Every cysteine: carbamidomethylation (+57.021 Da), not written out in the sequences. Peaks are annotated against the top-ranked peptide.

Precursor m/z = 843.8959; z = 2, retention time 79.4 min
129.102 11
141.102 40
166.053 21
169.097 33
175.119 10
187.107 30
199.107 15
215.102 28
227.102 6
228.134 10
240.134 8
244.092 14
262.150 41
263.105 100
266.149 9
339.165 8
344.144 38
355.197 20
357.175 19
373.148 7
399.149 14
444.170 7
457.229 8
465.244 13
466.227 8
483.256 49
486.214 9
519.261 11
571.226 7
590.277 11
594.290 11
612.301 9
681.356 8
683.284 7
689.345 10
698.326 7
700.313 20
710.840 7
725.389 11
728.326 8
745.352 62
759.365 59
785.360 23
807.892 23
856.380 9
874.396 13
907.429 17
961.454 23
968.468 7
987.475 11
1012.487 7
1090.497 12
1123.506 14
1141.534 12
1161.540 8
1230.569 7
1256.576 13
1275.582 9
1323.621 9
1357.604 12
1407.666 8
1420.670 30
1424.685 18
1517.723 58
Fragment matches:
- 166.053: y1
- 263.105: y2
- 519.261: y4
- 745.352: y6
- 874.396: y7
- 987.475: y8
- 1230.569: y10
- 215.102: b2
- 344.144: b3
- 457.229: b4
- 700.313: b6
- 1424.685: b12
- 199.107: y2-CH4SO
- 681.356: y6-CH4SO
- 728.326: y6-NH3
- 856.380: y7-H2O
- 683.284: b6-NH3
- 1407.666: b12-NH3
- 187.107: a2
- 339.165: internal ELN-H2O
- 355.197: internal PEK
- 357.175: internal ELN
- 483.256: internal PEKQ
- 486.214: internal ELNE
Suggested sequence: DVELNELEPEKQPM[Oxidation] - near certain, 99%
Modifications: oxidation on M14
Molecular formula: C71H115N17O28S
Precursor error: -2.7 ppm
Intensity explained: 45%
Bonds covered: 9 of 13
From protein: Amino acid transporter heavy chain SLC3A2 (Slc3a2, P10852)
Protein positions: 11-24
Organism: Mus musculus
Neutral mass: 1685.777 Da
Peptide ends: one end was not made by the enzyme
Residues whose order the peaks leave open: D1-V2, N5-E6, P9-E10, K11-Q12

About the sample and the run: The sample was sourced from Mus musculus. Conditions of this sample: material: whole brain; genotype: wild type (Grb2 fl/fl control). Digestion was done with trypsin. Spectra from Q Exactive Plus, fragmentation method HCD.